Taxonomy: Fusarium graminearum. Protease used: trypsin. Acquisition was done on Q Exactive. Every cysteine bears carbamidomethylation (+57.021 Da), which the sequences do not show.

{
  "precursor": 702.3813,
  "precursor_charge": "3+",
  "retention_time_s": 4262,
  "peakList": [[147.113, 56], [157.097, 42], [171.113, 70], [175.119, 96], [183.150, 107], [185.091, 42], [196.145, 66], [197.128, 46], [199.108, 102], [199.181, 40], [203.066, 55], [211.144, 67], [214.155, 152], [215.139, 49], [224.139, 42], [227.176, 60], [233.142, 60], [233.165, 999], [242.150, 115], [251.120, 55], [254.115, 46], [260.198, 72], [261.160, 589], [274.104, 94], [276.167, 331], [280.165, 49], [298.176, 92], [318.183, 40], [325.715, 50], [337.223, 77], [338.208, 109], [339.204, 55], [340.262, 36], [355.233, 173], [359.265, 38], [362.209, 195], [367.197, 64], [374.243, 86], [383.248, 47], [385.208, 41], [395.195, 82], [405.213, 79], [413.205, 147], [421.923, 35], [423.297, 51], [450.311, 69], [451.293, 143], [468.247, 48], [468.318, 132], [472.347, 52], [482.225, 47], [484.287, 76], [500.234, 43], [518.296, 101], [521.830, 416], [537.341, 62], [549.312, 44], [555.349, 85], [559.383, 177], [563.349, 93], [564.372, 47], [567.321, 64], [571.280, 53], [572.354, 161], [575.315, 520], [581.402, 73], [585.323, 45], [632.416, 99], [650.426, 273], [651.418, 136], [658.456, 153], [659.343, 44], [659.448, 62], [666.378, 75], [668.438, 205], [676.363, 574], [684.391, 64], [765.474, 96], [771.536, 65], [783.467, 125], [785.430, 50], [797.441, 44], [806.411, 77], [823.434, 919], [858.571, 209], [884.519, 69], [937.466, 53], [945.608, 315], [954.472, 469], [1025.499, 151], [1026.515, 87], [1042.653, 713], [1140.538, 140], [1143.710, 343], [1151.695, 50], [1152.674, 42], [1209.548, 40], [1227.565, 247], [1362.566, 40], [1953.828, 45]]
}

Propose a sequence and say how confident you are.
QIIILSPISDAMFTGLETR, near certain, 99%

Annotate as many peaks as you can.
823.434 = y7; 676.363 = y6; 575.315 = y5; 954.472 = y8; 276.167 = y2; 650.426 = b6-18; 1227.565 = y11; 668.438 = b6; 355.233 = b3; 214.155 = a2; 1025.499 = y9; 413.205 = int PISD; 451.293 = b4-17; 1140.538 = y10; 468.318 = b4; 242.150 = b2; 338.208 = b3-17; 183.150 = int PI-28; 518.296 = y4; 175.119 = y1; 274.104 = int SDA; 298.176 = int LSP; 405.213 = y3; 337.223 = b3-18; 806.411 = y7-17; 581.402 = b5; 171.113 = int GL; 450.311 = b4-18; 211.144 = int PI; 227.176 = int II; 203.066 = int SD; 280.165 = int LSP-18; 564.372 = b5-17; 659.343 = y6-17; 157.097 = int SP-28; 224.139 = b2-18; 185.091 = int SP; 385.208 = int SPIS; 199.181 = int II-28; 1209.548 = y11-18; 340.262 = int III
Probably mixed in: FITPSSLVSLVIK [z=2] - 147.113 = y1; 260.198 = y2; 261.160 = b2; 359.265 = y3; 362.209 = b3; 472.347 = y4; 559.383 = y5; 771.536 = y7; 858.571 = y8; 1042.653 = y10